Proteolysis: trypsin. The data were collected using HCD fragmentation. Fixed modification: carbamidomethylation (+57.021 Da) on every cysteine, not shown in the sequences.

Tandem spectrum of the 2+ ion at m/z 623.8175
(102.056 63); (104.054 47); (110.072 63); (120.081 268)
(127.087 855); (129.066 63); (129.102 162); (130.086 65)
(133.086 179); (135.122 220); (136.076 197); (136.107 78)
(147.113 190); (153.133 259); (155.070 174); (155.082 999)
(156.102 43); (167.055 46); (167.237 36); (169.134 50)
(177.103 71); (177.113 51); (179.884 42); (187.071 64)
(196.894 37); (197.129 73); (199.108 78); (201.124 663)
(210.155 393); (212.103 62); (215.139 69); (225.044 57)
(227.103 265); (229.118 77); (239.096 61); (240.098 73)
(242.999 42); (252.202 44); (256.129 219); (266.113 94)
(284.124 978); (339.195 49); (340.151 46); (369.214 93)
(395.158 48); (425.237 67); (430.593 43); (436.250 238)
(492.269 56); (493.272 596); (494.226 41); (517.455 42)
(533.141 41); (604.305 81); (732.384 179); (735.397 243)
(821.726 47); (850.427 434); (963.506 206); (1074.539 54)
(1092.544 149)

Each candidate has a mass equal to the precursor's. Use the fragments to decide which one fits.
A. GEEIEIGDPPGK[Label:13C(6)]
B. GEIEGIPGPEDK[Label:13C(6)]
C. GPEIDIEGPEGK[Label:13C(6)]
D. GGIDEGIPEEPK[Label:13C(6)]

Option C: GPEIDIEGPEGK[Label:13C(6)]. Looking at matched b and y ions, we get 3 for A, 3 for B, 11 for C and 1 for D.

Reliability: secure
Interpreted peaks: 102.056 = immonium E, 127.087 = a2, 135.122 = y1-H2O, 136.107 = y1-NH3, 153.133 = y1, 155.082 = b2, 187.071 = internal EG, 199.108 = internal PE-CO, 201.124 = internal ID-CO, 210.155 = y2, 227.103 = internal PE, 229.118 = internal ID, 256.129 = a3, 266.113 = b3-H2O, 284.124 = b3, 339.195 = y3, 436.250 = y4, 493.272 = y5, 494.226 = b5-H2O, 604.305 = y6-H2O, 735.397 = y7, 850.427 = y8, 963.506 = y9, 1074.539 = y10-H2O, 1092.544 = y10